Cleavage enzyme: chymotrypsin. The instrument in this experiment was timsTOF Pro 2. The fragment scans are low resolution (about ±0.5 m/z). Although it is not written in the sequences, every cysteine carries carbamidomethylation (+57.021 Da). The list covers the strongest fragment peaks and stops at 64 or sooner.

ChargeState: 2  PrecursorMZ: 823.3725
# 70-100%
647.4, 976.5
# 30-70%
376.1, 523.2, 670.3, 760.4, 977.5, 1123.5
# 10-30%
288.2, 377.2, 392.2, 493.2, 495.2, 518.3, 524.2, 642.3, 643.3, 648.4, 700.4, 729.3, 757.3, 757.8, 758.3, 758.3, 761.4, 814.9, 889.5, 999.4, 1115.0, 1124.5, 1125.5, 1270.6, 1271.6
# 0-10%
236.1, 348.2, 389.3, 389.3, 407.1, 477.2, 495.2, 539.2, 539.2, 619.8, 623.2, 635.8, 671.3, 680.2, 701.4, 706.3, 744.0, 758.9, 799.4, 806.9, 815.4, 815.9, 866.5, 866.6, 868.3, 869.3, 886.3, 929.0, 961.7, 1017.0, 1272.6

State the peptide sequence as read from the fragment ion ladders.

Converting the precursor at m/z 823.3725 (2+) to neutral mass gives 1644.730 Da.

y ions: C-terminus first, starting mass water plus a proton (19.018):
y2 288.2: +269.2 = possibly L/I + R
y3 389.3: +101.1 = T
y4 518.3: +129.0 = E
y5 647.4: +129.1 = E
y6 760.4: +113.0 = L/I
y7 889.5: +129.1 = E
y8 976.5: +87.0 = S
y9 1123.5: +147.0 = F
y10 1270.6: +147.1 = F
From: last y ion; to: whole peptide (MH+); difference: 375.1 = a gap that this step does not resolve

b ions, from the N-terminus, starting at a proton (1.007):
b 376.1: +375.1 = a gap that this step does not resolve
b 523.2: +147.1 = F
b 670.3: +147.1 = F
b 757.3: +87.0 = S
b 886.3: +129.0 = E
b 999.4: +113.1 = L/I

Putting the steps together: [375.1]FFSELEET[269.2]. This is not a full sequence. L is written for L/I.

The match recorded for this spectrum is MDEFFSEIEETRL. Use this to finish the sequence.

The gap of 375.1 is MDE, calculated 375.110.
The gap of 269.2 is RL, calculated 269.185.
Whole peptide: calculated 1644.734 Da, measured 1644.730.

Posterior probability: 0.99
Annotation:
288.2  y(2)
389.3  y(3)
518.3  y(4)
647.4  y(5)
760.4  y(6)
889.5  y(7)
976.5  y(8)
1123.5  y(9)
1270.6  y(10)
635.8  y(10)++
700.4  y(11)++
376.1  b(3)
523.2  b(4)
670.3  b(5)
757.3  b(6)
886.3  b(7)
999.4  b(8)
868.3  b(7)-H2O
348.2  a(3)
495.2  a(4)
642.3  a(5)
729.3  a(6)
757.8  y(12)++ or b(12)++
524.2  b(4) isotope
648.4  y(5) isotope
671.3  b(5) isotope
761.4  y(6) isotope
977.5  y(8) isotope
1124.5  y(9) isotope
1271.6  y(10) isotope